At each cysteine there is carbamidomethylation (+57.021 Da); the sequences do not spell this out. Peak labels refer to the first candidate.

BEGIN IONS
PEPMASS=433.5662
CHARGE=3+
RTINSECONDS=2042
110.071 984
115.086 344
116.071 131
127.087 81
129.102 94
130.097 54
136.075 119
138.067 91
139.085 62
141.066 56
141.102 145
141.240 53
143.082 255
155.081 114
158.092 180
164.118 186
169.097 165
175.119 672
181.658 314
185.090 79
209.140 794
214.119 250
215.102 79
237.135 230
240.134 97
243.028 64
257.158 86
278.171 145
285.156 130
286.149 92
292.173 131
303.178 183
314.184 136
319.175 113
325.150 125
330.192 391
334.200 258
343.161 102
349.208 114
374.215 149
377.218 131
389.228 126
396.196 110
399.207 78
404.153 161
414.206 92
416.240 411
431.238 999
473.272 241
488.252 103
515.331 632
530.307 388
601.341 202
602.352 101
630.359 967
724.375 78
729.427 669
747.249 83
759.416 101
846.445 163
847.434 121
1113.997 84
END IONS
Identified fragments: 431.238 [y5] | 175.119 [y1] | 530.307 [y6] | 115.086 [a2] | 143.082 [b2] | 214.119 [b3] | 601.341 [y7] | 303.178 [y3] | 158.092 [y1-NH3] | 846.445 [y10] | 374.215 [y4] | 285.156 [b4] | 343.161 [internal-PSGT] | 759.416 [y9] | 240.134 [internal-AAP] | 286.149 [y3-NH3] | 414.206 [y5-NH3]
Ranking:
  AAAAAPSGTAVGAGAR - 99%
Modifications: none
Explained intensity: 32%
Bonds covered: 11 of 15
Source protein: ESX-1 secretion-associated protein EspK (espK, P9WJC1)
Organism: Mycobacterium tuberculosis
Precursor neutral mass: 1297.677 Da

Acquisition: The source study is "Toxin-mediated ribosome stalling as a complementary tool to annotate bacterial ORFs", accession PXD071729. Sample origin: Mycobacterium tuberculosis H37Rv. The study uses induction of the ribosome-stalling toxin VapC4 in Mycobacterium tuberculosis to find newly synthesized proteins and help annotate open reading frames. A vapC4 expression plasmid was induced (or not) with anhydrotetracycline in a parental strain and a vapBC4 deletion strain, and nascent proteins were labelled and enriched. Protein cleavage by trypsin. Acquisition instrument: Orbitrap Eclipse.